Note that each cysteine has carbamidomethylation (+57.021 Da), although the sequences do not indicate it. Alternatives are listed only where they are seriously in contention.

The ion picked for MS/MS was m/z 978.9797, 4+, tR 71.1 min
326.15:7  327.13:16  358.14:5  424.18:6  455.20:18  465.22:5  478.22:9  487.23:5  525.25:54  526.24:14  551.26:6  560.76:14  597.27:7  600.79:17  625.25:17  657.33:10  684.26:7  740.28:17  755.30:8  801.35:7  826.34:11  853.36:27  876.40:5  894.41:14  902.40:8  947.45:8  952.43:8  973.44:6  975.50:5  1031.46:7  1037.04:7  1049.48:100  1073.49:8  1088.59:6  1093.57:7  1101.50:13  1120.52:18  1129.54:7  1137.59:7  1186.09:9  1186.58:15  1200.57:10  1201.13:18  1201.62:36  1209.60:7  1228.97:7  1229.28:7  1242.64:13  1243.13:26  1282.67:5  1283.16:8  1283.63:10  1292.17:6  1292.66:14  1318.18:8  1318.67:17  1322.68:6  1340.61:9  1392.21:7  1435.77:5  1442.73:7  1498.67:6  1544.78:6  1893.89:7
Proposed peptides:
* NDPPMEAAGFTAQVIILNHPGQISAGYAPVLDCHTAH (99%)
Mods: only the fixed ones
Molecular formula: C172H262N48O53S2
Calculated mass: 3911.8723 Da
Matched intensity: 59%
Source protein: Elongation factor 1-alpha 1 (EEF1A1, P68104)
Location: 331-367
Assignments: 326.15 internal PPM, 327.13 b(3), 358.14 internal PME, 424.18 b(4), 455.20 internal PPME, 465.22 y(4), 525.25 y(9) 2+, 560.76 y(10) 2+, 597.27 internal PPMEAA, 625.25 y(5), 684.26 b(6), 740.28 y(6), 755.30 b(7), 826.34 b(8), 853.36 y(7), 947.45 y(18) 2+, 952.43 y(8), 1049.48 y(9), 1120.52 y(10), 1129.54 y(21) 2+, 1186.09 y(22) 2+, 1186.58 y(22) 2+ isotope, 1242.64 y(23) 2+, 1243.13 y(23) 2+ isotope, 1283.16 y(24)-H2O 2+, 1283.63 y(24)-NH3 2+, 1340.61 y(12), 1498.67 y(14), 1893.89 y(18)

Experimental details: This sample is of Homo sapiens origin. Fragmentation technique: HCD.